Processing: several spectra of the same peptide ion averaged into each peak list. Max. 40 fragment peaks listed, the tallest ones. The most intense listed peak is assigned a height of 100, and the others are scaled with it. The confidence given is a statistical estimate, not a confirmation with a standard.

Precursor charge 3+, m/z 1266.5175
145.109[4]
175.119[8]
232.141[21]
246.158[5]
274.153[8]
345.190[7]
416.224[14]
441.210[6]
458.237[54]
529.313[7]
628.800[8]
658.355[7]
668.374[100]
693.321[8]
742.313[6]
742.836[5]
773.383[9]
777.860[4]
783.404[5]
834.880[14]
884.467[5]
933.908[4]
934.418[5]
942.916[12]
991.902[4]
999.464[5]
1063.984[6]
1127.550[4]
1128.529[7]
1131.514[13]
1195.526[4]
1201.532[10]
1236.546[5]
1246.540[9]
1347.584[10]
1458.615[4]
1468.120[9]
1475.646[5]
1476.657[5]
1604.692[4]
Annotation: 175.119: y1 +R; 232.141: y2 +G; 458.237: y4 +PE; 668.374: y6 +PL; 783.404: y7 +D; 1131.514: y10 +SC[+57.0215]T; 1246.540: y11 +D; 1347.584: y12 +T; 1475.646: y13 +Q; 1604.692: y14 +E; 274.153: b1 +[+144.1021]-E; 345.190: b2 +A; 416.224: b3 +A; 529.313: b4 +L; 658.355: b5 +E; 773.383: b6 +D; 742.313: b11++; 441.210: y4-NH3; 1458.615: y13-NH3; 1127.550: b9-H3PO4; 628.800: b10-H3PO4++; 693.321: b11-H3PO4++; 991.902: b16-H3PO4++; 246.158: a1; 145.109: cleaved tag; 1476.657: y13 iso1
Peptide: [+144.1021]-EAALEDRES[+79.9663]EEVSDS[+79.9663]ELEQTDSC[+57.0215]TDPLPEGR
Est. probability: 60%
Other candidates: [+144.1021]-EAALEDRES[+79.9663]EEVS[+79.9663]DSELEQTDSC[+57.0215]TDPLPEGR - 40%
Species: Mus musculus

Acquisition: Sample: Mus musculus. Fragment ions were generated by HCD.